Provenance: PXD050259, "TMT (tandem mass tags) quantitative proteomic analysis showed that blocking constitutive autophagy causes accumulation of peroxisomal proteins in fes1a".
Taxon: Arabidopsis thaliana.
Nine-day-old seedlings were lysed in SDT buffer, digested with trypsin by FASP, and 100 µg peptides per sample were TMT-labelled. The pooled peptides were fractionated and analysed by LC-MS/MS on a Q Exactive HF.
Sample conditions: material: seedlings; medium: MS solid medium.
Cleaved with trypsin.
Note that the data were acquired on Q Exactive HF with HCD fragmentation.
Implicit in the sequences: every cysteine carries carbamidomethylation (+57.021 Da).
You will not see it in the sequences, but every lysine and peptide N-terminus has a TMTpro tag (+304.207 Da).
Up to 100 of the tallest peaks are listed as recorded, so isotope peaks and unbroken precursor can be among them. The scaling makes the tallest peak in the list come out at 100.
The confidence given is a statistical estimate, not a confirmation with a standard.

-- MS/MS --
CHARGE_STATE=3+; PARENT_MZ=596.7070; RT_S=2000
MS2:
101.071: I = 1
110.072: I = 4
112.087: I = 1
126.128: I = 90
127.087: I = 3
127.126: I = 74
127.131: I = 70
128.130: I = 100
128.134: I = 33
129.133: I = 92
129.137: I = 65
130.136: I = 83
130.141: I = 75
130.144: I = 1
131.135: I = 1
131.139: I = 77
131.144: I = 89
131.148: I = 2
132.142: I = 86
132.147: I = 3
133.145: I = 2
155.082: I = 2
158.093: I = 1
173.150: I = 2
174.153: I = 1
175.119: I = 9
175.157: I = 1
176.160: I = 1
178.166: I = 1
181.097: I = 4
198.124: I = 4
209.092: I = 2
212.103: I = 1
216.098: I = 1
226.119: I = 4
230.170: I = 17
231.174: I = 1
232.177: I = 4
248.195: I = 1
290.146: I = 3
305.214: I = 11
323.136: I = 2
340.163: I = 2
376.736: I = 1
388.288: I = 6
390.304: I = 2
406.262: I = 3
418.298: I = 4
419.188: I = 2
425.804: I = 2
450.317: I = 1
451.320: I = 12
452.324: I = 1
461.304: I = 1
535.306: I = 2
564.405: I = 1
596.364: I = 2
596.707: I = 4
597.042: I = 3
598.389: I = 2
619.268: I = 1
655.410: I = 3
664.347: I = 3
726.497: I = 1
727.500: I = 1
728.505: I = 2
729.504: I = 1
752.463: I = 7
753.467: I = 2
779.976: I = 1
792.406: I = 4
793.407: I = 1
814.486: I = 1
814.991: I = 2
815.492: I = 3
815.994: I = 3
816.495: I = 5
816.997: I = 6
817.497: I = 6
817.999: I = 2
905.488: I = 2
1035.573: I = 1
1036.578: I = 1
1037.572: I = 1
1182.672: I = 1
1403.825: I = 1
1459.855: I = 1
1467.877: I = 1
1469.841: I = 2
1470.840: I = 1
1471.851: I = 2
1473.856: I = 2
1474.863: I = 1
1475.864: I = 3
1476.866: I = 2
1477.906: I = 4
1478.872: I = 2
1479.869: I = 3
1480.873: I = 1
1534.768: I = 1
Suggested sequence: TEEQLKK 90%
Modifications: only the fixed ones | Formula: C61[13C]21H141N13[15N]6O23 | Calculated mass: 1787.0974 Da | Error: +1.0 ppm | Explained intensity: 85% | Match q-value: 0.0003 | Order taken from the database: none
Fragment matches: 128.130 (reporter ion) | 129.133 (reporter ion) | 126.128 (reporter ion) | 131.144 (reporter ion) | 132.142 (reporter ion) | 130.136 (reporter ion) | 131.139 (reporter ion) | 130.141 (reporter ion) | 127.126 (reporter ion) | 127.131 (reporter ion) | 129.137 (reporter ion) | 128.134 (reporter ion) | 451.320 (y1) | 305.214 (cleaved tag) | 792.406 (b4) | 596.707 (precursor(3+)) | 132.147 (reporter ion) | 406.262 (b1) | 597.042 (precursor(3+) M+1) | 664.347 (b3) | 905.488 (b5) | 535.306 (b2) | 133.145 (reporter ion) | 131.148 (reporter ion) | 452.324 (y1 M+1) | 130.144 (reporter ion) | 793.407 (b4 M+1) | 131.135 (reporter ion) | 101.071 (imm(Q))